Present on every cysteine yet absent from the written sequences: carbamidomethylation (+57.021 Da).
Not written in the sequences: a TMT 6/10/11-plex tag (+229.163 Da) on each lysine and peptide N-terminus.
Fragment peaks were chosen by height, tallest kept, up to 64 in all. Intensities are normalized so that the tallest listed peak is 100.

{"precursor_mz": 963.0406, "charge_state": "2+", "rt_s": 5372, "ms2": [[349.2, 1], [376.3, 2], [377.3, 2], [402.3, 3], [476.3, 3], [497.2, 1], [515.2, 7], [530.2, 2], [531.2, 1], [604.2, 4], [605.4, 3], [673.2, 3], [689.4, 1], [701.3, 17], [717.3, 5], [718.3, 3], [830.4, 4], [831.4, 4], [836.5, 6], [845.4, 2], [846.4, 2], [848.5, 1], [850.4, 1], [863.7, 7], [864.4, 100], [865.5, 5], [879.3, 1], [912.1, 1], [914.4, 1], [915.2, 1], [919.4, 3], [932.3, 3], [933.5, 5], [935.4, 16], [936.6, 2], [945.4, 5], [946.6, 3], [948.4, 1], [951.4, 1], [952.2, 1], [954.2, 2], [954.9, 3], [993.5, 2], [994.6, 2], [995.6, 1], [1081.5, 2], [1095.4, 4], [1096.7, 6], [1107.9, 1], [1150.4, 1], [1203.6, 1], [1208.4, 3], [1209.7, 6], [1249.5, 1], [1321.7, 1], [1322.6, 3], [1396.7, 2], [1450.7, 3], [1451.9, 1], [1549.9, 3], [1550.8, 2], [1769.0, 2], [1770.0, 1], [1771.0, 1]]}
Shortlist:
* FVQLLYSSVENIQR	0.90
Elemental formula: C85[13C]4H142N21[15N]O25; Monoisotopic mass: 1924.0621 Da; Backbone bonds with an ion: 7 of 13; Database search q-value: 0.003; Protein: Junction plakoglobin (JUP, P14923); Protein positions: 589-602
Interpreted peaks: [(530.2, "y4"), (932.3, "y8"), (1095.4, "y9"), (1208.4, "y10"), (377.3, "b1"), (476.3, "b2"), (604.2, "b3"), (717.3, "b4"), (830.4, "b5"), (993.5, "b6"), (914.4, "y8-H2O"), (531.2, "y4 isotope")]

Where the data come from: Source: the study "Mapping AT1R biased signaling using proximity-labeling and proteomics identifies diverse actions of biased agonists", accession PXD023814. The sample originates from Homo sapiens. Proteins were subjected to digestion with trypsin. Ion dissociation was performed by CID. Fragments were measured at unit resolution, so match them within 0.5 m/z.